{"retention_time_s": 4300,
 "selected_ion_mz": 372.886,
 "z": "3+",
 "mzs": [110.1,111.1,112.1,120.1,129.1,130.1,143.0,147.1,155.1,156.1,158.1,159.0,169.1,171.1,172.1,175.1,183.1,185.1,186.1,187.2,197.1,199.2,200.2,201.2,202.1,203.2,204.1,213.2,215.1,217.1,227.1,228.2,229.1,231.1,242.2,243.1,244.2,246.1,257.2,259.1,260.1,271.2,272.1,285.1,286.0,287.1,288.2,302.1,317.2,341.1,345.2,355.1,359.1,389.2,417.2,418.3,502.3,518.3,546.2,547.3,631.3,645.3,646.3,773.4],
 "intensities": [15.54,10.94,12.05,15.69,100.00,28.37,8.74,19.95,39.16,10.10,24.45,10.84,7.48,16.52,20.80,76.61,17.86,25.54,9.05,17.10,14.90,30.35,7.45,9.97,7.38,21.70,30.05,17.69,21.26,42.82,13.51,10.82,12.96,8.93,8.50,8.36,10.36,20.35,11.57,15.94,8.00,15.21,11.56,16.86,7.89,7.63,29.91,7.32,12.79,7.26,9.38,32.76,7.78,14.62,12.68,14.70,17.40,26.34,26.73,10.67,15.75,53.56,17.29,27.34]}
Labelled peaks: y1-NH3 158.1, y1 175.1, b2 231.1, y2-NH3 271.2, y2 288.2, y3 417.2, y4 546.2, y4 13C 547.3, y5 645.3, y5 13C 646.3, y6 773.4
Best hit: VMLKVEELR (secure)
Monoisotopic mass: 1115.6373 Da | Bond coverage: 7 of 8 | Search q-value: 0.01 | From protein: NADH-quinone oxidoreductase subunit C/D (nuoC, Q8XCW9)

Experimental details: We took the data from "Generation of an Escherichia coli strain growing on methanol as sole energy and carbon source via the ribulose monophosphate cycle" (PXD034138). Material from Escherichia coli was analysed. Experimental condition: material: cells. Digestion of the proteins employed trypsin. The instrument used was Orbitrap Fusion Lumos. Fragments were measured at unit resolution, so match them within 0.5 m/z.